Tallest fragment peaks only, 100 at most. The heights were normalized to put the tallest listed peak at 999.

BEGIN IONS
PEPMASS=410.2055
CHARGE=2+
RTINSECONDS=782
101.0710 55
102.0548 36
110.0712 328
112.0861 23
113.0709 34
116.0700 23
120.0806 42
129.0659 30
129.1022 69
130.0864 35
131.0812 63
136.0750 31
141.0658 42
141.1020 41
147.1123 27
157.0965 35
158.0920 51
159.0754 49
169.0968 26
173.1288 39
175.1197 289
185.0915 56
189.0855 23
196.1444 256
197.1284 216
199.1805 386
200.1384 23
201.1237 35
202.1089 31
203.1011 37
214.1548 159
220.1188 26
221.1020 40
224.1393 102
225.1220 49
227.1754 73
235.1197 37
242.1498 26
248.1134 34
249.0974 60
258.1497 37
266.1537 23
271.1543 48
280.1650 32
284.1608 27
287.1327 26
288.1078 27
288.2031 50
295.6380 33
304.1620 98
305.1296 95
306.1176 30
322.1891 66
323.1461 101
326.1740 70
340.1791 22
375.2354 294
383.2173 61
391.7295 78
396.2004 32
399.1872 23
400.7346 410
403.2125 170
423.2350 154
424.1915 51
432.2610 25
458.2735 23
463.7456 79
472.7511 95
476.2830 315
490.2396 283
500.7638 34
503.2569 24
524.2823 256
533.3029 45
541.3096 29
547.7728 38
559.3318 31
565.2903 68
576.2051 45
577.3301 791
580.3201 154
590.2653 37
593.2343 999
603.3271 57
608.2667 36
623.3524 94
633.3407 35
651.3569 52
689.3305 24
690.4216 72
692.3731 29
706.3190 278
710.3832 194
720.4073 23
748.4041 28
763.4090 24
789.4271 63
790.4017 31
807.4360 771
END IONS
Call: LLCGEER
Confidence in the match: 80%
Other possibilities: none
Marked peaks: 102.0548 [imm(E)]; 112.0861 [imm(R-17)]; 158.0920 [y1-17]; 175.1197 [y1]; 199.1805 [a2]; 227.1754 [b2]; 287.1327 [y2-17]; 304.1620 [y2]; 576.2051 [y5-17]; 593.2343 [y5]; 706.3190 [y6]
Apparently also in the isolation window: TGQHPSVTTFR, 3+, precursor 410.88. Ions: 159.0754 [b2]; 322.1891 [y2]; 423.2350 [y3]; 424.1915 [b4]; 524.2823 [y4]; 623.3524 [y5]; 710.3832 [y6]; 807.4360 [y7]

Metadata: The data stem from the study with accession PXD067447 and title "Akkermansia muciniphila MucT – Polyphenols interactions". The sample is from Akkermansia muciniphila ATCC BAA-835. Conditions of this sample: strain: MucT (ATCC BAA-835); material: cells; medium: basal medium; treatment: vehicle control; time: 12 h. The proteins underwent trypsin digestion. Measured on Orbitrap Exploris 480 (HCD).